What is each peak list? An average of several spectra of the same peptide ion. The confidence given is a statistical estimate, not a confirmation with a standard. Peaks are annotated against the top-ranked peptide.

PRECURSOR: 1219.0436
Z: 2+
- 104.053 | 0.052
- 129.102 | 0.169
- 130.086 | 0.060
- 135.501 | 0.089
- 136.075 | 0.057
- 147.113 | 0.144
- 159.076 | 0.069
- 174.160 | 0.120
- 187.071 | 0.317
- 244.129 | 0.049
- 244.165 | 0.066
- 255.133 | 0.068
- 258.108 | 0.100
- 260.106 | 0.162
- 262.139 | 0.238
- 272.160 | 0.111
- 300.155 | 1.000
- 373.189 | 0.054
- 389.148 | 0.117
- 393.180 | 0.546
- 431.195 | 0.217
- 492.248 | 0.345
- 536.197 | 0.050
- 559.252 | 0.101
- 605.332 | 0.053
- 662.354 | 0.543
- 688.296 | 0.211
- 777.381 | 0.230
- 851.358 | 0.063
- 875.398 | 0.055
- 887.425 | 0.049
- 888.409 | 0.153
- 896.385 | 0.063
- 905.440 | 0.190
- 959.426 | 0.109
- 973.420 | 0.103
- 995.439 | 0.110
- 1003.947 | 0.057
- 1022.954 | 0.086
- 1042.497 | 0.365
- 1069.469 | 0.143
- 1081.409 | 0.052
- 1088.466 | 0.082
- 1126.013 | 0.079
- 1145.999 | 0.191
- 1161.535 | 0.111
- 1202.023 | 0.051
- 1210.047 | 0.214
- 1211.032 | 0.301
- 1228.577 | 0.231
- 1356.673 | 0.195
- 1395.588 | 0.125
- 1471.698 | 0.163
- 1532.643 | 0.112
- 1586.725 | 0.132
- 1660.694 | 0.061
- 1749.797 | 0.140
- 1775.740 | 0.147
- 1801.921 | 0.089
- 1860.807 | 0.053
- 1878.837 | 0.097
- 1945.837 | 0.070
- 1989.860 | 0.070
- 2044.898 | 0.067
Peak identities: 147.11 (y_1) | 262.14 (y_2) | 393.18 (y_3) | 492.25 (y_4) | 605.33 (y_5) | 662.35 (y_6) | 777.38 (y_7) | 905.44 (y_8) | 1042.50 (y_9) | 1228.58 (y_10) | 1356.67 (y_11) | 1471.70 (y_12) | 1586.73 (y_13) | 1749.80 (y_14) | 875.40 (y_14²⁺) | 1878.84 (y_15) | 1003.95 (y_16²⁺) | 1069.47 (y_17²⁺) | 1126.01 (y_18²⁺) | 1161.54 (y_19²⁺) | 187.07 (b_2) | 300.16 (b_3) | 431.20 (b_4) | 559.25 (b_5) | 688.30 (b_6) | 851.36 (b_7) | 1081.41 (b_9) | 1395.59 (b_11) | 1532.64 (b_12) | 1660.69 (b_13) | 1775.74 (b_14) | 1945.84 (b_16) | 973.42 (b_16²⁺) | 2044.90 (b_17) | 1022.95 (b_17²⁺) | 1146.00 (b_19²⁺) | 129.10 (y_1-H2O) | 130.09 (y_1-NH3) | 244.13 (y_2-H2O) | 887.43 (y_8-H2O) | 888.41 (y_8-NH3) | 1860.81 (y_15-H2O) | 1989.86 (y_16-NH3) | 995.44 (y_16-NH3²⁺) | 159.08 (a_2) | 272.16 (a_3) | 1210.05 (p-H2O²⁺) | 258.11 (int. QE) | 260.11 (int. MQ) | 373.19 (int. LMQ) | 389.15 (int. MQE) | 536.20 (int. QEYD) | 104.05 (imm. M) | 136.08 (imm. Y)
Proposed sequence: DALMQEYDDKWHQDGLVMDK (99%)
Modified residues: none; Chemical formula: C105H157N27O36S2; Calculated mass: 2436.0726 Da; Intensity explained: 89%; Order taken from the database: none

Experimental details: The sample under study is from Escherichia coli. The experiment used HCD for fragmentation.